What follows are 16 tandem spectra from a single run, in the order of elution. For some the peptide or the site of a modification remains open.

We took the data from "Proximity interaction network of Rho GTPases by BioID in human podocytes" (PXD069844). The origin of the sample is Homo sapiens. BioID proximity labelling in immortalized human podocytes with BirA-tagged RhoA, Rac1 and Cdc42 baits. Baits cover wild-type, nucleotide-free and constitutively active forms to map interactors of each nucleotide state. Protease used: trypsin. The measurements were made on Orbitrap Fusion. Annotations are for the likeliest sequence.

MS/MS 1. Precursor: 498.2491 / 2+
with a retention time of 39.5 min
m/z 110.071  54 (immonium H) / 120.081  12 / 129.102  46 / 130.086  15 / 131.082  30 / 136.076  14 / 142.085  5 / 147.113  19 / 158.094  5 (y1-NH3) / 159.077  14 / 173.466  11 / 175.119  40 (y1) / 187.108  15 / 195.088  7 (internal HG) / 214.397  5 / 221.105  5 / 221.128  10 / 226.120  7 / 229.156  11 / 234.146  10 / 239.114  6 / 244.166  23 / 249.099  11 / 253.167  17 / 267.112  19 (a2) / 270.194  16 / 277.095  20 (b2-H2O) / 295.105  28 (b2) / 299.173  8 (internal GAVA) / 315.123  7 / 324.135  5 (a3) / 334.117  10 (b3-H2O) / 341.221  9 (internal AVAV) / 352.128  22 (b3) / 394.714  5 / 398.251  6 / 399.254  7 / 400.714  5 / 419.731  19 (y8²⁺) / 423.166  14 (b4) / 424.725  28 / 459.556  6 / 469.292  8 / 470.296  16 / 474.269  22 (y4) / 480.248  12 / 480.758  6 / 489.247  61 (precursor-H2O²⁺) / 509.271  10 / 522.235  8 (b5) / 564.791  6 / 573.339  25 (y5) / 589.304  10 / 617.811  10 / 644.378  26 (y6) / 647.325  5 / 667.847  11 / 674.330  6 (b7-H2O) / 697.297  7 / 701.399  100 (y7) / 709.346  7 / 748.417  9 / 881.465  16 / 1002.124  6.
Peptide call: [+27.9949]-EHGAVAVER 0.85; or other 0.15

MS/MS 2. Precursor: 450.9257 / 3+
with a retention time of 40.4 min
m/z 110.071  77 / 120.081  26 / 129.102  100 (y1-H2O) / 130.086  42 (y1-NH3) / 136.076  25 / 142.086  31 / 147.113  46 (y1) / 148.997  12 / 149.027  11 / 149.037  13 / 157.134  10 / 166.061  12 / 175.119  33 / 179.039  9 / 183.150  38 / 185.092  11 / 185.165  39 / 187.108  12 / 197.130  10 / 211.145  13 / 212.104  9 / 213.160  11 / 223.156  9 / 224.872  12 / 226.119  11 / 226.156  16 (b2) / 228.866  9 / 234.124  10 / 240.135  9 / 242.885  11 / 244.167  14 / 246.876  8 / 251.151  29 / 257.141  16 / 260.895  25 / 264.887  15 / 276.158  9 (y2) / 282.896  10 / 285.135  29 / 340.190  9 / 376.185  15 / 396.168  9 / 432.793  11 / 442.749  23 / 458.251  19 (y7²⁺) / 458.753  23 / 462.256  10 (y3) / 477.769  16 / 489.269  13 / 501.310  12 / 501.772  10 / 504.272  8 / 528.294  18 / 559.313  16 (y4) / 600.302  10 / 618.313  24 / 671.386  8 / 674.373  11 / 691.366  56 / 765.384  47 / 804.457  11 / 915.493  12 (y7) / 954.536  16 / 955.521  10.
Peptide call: KPIPLENPK[+58.0055]EK 0.25; or K[+58.0055]PIPLENPKEK 0.15; or other 0.60
The peaks do not settle the modification site.

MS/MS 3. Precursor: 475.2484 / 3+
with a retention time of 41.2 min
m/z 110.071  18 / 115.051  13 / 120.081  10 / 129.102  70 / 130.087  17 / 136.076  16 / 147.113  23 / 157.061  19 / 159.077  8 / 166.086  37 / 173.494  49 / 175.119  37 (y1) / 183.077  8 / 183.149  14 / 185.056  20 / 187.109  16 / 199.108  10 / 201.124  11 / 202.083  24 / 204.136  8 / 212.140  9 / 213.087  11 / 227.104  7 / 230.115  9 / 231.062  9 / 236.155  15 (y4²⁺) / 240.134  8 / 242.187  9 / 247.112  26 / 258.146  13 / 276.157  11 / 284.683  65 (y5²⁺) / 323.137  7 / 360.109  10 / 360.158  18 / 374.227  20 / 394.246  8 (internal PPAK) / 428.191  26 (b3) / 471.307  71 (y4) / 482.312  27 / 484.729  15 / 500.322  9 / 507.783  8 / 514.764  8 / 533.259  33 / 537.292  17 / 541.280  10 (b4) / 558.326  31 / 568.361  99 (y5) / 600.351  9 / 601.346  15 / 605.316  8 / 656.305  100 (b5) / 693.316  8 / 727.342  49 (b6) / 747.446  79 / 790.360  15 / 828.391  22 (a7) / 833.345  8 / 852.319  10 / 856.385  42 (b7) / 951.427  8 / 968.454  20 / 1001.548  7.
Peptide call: [+27.9949]-RNEIDAEPPAKR 0.50; or other 0.50

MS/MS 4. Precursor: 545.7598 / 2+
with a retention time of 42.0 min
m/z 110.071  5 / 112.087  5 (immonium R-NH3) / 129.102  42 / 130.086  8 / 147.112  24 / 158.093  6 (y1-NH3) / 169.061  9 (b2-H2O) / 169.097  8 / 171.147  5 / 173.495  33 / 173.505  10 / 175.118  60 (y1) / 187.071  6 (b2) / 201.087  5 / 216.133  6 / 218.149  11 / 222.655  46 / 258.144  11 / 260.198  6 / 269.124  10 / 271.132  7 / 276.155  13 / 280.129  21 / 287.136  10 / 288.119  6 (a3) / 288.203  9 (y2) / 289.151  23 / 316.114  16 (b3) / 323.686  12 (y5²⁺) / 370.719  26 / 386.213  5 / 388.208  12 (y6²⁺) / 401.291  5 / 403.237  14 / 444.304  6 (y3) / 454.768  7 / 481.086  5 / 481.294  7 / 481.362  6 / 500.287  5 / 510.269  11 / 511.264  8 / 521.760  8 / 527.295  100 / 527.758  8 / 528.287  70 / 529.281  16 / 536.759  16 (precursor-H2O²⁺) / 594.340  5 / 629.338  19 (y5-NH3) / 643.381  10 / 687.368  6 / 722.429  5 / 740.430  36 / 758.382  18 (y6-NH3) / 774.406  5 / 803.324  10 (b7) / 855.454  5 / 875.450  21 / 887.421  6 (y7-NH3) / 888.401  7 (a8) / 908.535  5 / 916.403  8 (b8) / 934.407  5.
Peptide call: [+27.9949]-SAEESDRLR 0.80; or S[+27.9949]AEESDRLR 0.10
The peaks do not settle the modification site.

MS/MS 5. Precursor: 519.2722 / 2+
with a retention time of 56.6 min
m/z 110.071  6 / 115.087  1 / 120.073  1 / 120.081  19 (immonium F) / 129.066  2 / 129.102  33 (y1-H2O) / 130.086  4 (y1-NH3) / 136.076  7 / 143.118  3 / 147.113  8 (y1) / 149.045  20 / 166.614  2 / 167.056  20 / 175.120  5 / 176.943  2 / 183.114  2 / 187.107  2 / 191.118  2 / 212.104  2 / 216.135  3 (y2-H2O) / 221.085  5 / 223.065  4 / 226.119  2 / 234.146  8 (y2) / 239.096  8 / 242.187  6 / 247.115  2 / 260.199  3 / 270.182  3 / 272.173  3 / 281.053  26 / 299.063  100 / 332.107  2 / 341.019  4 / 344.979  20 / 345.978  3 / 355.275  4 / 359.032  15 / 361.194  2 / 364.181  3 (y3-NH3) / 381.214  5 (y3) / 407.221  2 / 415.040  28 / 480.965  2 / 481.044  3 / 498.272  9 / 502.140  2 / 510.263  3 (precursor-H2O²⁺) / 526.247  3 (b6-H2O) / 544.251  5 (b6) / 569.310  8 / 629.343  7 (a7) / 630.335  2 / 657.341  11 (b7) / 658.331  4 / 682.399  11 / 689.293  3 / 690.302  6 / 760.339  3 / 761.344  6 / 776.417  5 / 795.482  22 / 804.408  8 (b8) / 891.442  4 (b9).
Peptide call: [+27.9949]-RGASGSIFSK 0.15; or RGASGS[+27.9949]IFSK 0.10; or RGAS[+27.9949]GSIFSK 0.10; or other 0.65
The peaks do not settle the modification site.

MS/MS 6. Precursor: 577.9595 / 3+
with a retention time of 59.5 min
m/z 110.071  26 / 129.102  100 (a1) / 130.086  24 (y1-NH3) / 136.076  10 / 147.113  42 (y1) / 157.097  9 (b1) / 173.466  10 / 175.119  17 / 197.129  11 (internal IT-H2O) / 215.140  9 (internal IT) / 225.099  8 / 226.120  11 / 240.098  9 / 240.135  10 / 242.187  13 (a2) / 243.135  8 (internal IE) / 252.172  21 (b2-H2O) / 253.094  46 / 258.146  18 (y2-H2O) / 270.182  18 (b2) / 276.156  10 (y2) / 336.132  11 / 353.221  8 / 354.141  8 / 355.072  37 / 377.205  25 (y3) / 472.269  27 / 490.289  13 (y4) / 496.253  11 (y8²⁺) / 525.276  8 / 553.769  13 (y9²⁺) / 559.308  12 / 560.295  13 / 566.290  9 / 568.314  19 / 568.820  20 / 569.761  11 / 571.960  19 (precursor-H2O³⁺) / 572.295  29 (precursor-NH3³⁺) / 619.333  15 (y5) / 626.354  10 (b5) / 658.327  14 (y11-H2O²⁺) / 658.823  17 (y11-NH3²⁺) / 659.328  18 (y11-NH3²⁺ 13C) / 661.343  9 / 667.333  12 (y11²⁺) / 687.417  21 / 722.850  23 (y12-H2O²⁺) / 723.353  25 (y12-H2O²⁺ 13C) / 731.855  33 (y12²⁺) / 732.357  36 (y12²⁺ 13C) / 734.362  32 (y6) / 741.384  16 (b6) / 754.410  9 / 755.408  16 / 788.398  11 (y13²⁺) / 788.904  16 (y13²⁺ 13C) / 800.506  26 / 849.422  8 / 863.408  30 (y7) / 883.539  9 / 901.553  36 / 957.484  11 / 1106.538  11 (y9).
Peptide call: [+27.9949]-KIEQVDKEDEITEK 0.90

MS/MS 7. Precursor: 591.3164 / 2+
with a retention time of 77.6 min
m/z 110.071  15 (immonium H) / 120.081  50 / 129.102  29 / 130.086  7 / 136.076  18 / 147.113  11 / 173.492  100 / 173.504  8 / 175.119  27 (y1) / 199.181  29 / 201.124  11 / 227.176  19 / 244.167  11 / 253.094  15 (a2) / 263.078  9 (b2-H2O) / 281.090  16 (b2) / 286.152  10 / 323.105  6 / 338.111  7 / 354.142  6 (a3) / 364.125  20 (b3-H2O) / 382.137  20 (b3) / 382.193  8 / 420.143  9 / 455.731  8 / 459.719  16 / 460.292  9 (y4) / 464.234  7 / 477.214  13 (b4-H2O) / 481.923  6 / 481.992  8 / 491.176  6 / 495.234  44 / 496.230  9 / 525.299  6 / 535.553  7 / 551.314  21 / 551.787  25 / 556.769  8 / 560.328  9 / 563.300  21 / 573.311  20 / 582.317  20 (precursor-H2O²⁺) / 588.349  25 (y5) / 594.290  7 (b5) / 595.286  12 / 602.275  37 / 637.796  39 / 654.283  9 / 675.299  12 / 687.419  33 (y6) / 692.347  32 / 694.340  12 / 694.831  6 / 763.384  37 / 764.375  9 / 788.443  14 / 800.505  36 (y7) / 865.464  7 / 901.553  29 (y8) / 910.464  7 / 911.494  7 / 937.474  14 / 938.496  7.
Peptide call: [+27.9949]-DHTLVQTIAR 0.80; or other 0.20

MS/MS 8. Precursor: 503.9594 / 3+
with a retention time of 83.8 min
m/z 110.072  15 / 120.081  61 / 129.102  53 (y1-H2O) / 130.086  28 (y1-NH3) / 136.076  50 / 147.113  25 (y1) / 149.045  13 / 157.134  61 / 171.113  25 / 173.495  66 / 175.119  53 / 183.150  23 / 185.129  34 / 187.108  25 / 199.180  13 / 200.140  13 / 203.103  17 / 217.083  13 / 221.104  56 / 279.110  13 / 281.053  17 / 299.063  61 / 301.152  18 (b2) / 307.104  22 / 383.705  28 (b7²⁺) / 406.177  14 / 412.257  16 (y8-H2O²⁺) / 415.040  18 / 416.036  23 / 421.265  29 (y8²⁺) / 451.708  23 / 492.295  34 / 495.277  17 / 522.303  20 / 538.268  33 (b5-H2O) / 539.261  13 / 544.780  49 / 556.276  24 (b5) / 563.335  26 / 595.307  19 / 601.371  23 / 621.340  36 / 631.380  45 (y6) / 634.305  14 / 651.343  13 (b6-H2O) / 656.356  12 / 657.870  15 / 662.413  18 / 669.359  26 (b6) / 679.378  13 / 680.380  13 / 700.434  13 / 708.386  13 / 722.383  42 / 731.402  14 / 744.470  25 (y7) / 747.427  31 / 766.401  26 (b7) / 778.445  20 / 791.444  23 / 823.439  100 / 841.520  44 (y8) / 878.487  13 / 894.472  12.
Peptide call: K[+58.0055]NPASLPLTQAALK 0.40; or other 0.60

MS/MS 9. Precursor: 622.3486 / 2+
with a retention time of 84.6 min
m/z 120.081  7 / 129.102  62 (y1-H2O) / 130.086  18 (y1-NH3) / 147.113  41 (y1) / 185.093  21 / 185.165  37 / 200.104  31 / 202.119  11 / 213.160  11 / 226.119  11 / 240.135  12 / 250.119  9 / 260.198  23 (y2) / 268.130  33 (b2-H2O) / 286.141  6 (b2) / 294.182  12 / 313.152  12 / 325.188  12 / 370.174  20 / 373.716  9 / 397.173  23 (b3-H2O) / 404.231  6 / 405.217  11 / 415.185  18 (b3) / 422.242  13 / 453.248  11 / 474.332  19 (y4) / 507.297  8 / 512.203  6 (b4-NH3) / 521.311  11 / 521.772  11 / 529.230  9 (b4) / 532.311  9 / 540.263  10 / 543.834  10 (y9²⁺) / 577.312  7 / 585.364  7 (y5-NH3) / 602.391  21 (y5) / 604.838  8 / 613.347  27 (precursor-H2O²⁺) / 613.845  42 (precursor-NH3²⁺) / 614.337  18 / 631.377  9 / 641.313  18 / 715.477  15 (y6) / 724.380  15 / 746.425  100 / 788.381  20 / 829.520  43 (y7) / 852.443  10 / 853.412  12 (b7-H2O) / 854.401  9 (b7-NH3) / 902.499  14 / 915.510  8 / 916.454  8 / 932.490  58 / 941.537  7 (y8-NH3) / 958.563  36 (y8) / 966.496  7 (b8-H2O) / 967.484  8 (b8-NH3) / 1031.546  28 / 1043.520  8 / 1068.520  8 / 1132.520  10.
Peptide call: [+27.9949]-EKENIQTLLK 0.90

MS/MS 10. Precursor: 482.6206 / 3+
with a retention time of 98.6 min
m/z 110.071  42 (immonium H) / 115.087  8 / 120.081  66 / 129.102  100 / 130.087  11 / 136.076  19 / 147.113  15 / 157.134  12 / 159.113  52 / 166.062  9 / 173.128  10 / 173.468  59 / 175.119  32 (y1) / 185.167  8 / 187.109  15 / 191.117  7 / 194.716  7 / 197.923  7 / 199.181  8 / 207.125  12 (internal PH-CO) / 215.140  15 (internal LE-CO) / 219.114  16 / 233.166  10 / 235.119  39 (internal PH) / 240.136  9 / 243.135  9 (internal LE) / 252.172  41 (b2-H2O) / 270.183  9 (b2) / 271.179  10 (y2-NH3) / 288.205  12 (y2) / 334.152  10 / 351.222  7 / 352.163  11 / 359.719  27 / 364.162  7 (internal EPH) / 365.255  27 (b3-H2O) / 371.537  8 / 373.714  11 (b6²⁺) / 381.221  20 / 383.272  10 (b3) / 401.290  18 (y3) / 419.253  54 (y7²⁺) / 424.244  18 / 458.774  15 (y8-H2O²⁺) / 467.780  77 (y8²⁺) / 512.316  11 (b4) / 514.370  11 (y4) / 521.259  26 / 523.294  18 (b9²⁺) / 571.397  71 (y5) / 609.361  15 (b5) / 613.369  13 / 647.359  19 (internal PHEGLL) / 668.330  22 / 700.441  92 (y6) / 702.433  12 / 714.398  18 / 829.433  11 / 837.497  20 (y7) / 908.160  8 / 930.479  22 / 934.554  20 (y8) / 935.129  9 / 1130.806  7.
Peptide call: [+27.9949]-LKLEPHEGLLLR 0.85; or other 0.15

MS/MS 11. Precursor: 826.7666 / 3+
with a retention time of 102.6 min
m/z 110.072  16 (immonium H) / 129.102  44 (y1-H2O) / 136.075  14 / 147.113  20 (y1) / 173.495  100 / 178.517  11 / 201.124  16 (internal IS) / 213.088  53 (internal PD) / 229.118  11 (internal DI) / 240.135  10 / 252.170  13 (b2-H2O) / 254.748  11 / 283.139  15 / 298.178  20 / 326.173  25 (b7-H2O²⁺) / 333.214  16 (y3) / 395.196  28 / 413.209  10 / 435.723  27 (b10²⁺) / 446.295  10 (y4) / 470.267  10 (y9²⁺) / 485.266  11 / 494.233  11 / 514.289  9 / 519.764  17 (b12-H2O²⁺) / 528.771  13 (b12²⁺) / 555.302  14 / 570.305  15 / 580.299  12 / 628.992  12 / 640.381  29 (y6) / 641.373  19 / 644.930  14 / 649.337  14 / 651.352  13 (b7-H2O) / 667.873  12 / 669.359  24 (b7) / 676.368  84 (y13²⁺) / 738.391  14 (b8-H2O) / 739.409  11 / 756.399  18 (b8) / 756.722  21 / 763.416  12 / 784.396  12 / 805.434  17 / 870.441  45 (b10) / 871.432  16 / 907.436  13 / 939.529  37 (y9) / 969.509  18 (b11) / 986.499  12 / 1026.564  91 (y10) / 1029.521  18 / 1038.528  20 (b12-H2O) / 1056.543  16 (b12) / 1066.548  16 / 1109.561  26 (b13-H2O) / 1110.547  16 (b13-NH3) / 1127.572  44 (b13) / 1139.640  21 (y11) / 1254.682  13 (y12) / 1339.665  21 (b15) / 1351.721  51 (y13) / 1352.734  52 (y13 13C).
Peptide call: [+27.9949]-IKGGADVSGGVSAPDISLGEGHLSVK 0.75; or other 0.25

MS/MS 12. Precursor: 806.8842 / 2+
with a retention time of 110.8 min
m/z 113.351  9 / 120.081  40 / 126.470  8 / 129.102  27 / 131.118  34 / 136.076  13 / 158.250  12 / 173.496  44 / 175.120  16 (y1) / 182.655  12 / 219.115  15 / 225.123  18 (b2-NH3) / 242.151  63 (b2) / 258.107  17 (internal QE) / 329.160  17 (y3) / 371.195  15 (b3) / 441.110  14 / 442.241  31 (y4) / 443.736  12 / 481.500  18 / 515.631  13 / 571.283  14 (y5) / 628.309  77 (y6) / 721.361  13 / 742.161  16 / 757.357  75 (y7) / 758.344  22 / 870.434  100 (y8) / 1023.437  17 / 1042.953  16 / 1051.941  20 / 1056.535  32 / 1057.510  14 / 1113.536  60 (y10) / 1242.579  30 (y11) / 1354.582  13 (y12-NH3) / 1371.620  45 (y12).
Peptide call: LQEEGWLEGELN[-17.0265]GR 0.75; or other 0.25

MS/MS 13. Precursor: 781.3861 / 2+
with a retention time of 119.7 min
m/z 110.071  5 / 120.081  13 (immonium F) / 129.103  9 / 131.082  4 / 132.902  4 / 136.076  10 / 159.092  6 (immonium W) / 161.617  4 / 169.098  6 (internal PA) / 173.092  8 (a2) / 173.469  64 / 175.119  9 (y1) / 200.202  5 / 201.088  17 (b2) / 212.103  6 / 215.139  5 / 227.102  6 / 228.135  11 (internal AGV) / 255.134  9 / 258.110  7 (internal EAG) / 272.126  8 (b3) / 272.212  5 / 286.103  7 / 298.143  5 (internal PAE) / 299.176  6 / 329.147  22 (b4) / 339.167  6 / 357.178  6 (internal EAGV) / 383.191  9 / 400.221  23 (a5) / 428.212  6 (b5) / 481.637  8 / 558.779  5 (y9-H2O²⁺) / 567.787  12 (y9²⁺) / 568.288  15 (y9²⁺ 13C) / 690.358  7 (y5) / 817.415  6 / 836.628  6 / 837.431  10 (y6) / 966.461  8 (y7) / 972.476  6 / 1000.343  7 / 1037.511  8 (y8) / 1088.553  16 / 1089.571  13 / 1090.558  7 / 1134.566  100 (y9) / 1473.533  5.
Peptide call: AEAGVPAEFS[+27.9949]IWTR 0.60; or AEAGVPAEFSIWT[+27.9949]R 0.25; or other 0.15
The peaks do not settle the modification site.

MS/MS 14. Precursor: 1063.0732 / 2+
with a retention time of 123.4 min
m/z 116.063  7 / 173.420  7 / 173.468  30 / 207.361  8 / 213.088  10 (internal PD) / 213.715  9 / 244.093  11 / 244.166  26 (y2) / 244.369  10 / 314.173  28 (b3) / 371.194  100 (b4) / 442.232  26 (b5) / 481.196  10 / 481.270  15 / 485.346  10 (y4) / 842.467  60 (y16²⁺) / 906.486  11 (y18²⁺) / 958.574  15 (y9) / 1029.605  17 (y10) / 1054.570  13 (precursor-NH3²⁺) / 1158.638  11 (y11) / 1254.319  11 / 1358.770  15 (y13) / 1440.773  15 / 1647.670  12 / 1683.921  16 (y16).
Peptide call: [+27.9949]-VSVGAPDLSLEASEGSIKLPK 0.40; or other 0.60

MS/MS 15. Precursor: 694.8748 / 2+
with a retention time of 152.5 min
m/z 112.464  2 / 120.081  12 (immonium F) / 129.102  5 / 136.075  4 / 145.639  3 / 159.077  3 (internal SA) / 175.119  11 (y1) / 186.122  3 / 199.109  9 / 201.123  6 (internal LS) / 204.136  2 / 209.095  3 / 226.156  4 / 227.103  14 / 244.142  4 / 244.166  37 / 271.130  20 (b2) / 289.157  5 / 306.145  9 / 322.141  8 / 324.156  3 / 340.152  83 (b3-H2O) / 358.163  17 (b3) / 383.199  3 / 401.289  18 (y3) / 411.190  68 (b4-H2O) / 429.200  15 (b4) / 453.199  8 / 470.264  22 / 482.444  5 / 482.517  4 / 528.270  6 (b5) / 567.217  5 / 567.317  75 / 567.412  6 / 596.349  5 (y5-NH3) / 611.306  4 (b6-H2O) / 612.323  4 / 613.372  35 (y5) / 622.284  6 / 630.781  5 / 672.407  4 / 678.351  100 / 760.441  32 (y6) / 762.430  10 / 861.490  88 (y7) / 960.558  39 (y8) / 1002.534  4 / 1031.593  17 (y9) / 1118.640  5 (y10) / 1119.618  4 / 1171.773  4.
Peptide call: [+27.9949]-ELSAVTFPDIIR 0.85; or other 0.15

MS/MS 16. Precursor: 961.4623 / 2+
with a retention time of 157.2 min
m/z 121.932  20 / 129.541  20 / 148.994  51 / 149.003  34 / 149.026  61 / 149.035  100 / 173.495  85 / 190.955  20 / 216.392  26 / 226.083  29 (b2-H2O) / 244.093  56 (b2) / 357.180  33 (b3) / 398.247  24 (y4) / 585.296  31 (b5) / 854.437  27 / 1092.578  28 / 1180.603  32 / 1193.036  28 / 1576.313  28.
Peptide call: [+27.9949]-SQLDLFDDVGTFASGPPK 0.35; or other 0.65